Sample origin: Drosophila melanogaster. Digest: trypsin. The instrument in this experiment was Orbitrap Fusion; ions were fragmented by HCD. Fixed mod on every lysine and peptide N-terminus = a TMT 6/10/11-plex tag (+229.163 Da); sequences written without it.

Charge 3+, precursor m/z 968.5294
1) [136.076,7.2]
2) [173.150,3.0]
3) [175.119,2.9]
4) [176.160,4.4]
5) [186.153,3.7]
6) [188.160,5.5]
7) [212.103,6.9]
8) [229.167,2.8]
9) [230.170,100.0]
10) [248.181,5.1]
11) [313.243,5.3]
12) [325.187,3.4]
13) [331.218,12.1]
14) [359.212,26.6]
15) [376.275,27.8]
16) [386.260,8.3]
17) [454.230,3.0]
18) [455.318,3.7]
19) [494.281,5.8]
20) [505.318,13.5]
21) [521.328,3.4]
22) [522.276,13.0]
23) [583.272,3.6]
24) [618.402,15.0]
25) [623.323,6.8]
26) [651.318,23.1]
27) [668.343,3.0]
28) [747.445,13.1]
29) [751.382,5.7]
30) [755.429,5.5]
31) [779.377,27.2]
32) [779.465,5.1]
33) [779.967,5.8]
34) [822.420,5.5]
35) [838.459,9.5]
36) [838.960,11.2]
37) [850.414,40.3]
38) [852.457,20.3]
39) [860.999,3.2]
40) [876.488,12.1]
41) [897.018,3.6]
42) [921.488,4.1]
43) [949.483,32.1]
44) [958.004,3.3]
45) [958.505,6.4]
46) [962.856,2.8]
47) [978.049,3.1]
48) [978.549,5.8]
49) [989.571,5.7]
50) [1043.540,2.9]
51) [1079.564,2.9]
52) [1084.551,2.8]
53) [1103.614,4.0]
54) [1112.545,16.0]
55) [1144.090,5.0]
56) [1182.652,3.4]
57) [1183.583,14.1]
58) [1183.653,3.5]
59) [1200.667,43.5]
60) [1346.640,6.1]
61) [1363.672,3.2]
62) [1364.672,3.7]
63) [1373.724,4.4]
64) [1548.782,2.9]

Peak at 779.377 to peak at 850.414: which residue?
Observed difference: 71.037. Matching residue: alanine (A). Residue mass: 71.037.

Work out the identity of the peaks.
376.275 y1 +K, 505.318 y2 +E, 618.402 y3 +L, 747.445 y4 +E, 876.488 y5 +E, 989.571 y6 +I, 1103.614 y7 +N, 1200.667 y8 +P, 779.465 y9++ +K, 860.999 y10++ +Y, 978.049 y12++ +YA, 359.212 b1 +E, 522.276 b2 +Y, 651.318 b3 +E, 779.377 b4 +Q, 850.414 b5 +A, 949.483 b6 +V, 1112.545 b7 +Y, 1183.583 b8 +A, 1346.640 b9 +Y, 852.457 b10++ +K, 958.004 b12++ +PN, 1182.652 y8-H2O, 331.218 a1, 494.281 a2, 623.323 a3, 751.382 a4, 822.420 a5, 921.488 a6, 1084.551 a7, 962.856 precursor-NH3+++, 212.103 internal PN, 325.187 internal PNI, 454.230 internal PNIE, 455.318 internal KP, 521.328 internal YK, 583.272 internal PNIEE, 755.429 internal YAYK, 136.076 immonium Y, 230.170 whole tag, 779.967 y9++ iso1, 958.505 b12++ iso1, 978.549 y12++ iso1, 1183.653 y8-H2O iso1

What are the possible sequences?
1. EYEQAVYAYKPNIEELEK: secure, 99%

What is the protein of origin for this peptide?
Alpha-actinin, sarcomeric (Actn, P18091), residues 705 to 722.

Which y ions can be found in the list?
y1, y2, y3, y4, y5, y6, y7, y8, y9, y10 and y12.